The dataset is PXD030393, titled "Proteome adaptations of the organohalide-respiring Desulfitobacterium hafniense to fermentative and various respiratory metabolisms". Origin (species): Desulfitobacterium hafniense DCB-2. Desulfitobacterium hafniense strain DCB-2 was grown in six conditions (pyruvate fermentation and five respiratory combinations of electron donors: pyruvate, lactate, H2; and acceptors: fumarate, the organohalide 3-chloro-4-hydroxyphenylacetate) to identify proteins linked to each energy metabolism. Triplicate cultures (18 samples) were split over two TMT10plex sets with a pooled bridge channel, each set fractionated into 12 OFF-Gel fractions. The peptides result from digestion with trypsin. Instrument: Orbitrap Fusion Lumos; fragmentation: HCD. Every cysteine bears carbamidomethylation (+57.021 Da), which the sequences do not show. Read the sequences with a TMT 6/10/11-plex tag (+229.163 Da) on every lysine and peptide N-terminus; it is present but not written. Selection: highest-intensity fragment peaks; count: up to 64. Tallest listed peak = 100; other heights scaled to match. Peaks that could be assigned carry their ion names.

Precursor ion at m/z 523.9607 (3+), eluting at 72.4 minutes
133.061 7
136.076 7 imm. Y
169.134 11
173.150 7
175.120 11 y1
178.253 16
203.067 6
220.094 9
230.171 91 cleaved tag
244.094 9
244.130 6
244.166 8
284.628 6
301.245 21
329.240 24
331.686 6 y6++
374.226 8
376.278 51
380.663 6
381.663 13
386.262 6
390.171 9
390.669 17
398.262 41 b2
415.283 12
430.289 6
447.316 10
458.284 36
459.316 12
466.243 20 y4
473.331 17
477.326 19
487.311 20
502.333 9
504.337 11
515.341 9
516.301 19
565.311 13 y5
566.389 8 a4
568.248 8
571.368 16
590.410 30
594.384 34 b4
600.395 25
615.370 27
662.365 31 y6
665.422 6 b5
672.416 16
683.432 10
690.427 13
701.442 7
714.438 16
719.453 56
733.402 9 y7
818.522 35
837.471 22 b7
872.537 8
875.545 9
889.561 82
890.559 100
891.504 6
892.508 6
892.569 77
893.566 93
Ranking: {"PAPVAGDAPVGAYR": "probable"}
Formula: C68[13C]4H113N18[15N]O20; Theoretical neutral mass: 1568.8514 Da; Matched intensity: 22%; Backbone bonds with an ion: 8 of 13; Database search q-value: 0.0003; Precursor neutral mass: 1568.860 Da